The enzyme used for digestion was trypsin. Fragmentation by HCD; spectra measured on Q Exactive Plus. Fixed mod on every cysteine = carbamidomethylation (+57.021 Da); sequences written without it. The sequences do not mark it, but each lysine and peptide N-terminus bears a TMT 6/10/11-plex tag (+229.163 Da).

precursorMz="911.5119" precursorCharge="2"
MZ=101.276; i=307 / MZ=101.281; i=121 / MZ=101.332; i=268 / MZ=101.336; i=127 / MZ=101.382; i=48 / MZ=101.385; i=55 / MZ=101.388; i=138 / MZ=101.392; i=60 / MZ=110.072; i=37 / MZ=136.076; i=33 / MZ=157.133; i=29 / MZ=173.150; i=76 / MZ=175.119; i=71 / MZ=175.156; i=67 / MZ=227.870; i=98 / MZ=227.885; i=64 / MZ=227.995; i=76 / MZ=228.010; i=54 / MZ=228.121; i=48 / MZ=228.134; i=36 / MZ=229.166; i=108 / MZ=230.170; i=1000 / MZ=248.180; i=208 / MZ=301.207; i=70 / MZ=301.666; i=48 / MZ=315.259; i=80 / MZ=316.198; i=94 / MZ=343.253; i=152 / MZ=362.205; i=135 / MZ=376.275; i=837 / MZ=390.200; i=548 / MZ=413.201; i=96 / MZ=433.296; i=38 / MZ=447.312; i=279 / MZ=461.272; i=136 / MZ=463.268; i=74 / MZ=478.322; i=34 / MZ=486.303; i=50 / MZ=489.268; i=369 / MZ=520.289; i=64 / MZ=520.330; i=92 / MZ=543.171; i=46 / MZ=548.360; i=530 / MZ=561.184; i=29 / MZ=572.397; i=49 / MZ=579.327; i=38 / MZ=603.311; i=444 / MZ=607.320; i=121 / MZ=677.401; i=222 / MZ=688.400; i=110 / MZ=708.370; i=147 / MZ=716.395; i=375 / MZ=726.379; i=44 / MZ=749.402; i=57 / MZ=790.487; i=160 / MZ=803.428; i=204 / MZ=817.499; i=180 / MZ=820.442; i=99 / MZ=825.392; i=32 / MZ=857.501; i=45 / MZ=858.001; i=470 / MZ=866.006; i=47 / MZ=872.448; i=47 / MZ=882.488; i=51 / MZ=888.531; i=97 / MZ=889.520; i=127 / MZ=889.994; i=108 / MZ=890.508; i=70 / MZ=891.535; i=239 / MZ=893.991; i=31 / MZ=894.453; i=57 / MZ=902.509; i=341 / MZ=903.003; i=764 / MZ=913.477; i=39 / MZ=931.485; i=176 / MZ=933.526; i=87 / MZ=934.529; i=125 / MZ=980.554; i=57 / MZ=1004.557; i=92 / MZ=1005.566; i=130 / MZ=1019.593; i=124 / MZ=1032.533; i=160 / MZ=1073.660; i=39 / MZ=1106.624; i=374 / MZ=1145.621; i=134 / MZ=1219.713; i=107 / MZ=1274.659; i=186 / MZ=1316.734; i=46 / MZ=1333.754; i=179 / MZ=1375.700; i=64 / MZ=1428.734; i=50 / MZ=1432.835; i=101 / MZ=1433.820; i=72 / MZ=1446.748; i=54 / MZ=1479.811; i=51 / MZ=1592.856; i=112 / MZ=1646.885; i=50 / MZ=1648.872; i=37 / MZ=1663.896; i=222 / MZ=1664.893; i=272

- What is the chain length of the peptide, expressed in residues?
  12 amino acid residues.

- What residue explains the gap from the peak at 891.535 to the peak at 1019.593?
  That is a gap of 128.058, so it matches glutamine (Q) (residue mass 128.059).

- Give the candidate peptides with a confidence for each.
  1) CVNLSQTLETAK, firm

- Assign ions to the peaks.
  230.170  intact tag
376.275  y1
903.003  parent-NH3++
390.200  b1
548.360  y3
603.311  b3
716.395  b4
1106.624  y8
489.268  b2
902.509  parent-H2O++
447.312  y2
891.535  y6
677.401  y4
803.428  b5
1274.659  b9
1333.754  y10
931.485  b6
790.487  y5
1032.533  b7
461.272  a2
362.205  a1
1145.621  b8
1019.593  y7
688.400  a4
1219.713  y9
1375.700  b10
1446.748  b11
1428.734  b11-H2O
1316.734  y10-NH3
913.477  b6-H2O
228.134  internal NL

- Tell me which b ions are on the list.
  b1, b2, b3, b4, b5, b6, b7, b8, b9, b10 and b11.